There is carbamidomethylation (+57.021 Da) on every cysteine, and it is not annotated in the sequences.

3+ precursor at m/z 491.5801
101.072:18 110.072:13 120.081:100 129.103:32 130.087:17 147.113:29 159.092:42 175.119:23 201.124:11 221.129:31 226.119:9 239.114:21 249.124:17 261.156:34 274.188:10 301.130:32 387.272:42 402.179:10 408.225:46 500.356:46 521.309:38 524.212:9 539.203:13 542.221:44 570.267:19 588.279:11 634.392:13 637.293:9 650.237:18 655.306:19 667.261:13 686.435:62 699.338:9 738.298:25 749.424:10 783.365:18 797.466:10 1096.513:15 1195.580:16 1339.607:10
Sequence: TFTSTDADLLFNK
How sure: 0.99
Chemical formula: C66H101N15O23 | Cleavages seen: 7 of 12 | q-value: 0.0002
Interpreted peaks: 120.081 -> imm F | 129.103 -> y1-H2O | 130.087 -> y1-NH3 | 147.113 -> y1 | 221.129 -> a2 | 249.124 -> b2 | 261.156 -> y2 | 408.225 -> y3 | 521.309 -> y4 | 634.392 -> y5 | 749.424 -> y6

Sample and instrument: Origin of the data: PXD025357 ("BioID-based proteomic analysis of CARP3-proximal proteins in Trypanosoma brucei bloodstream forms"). The sample was sourced from Trypanosoma brucei. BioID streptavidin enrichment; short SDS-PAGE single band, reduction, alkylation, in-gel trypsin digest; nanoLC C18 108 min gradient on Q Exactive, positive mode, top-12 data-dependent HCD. The sample was digested using trypsin. Instrument used: Q Exactive. Charge deconvolution was applied to those fragments whose charge was readable.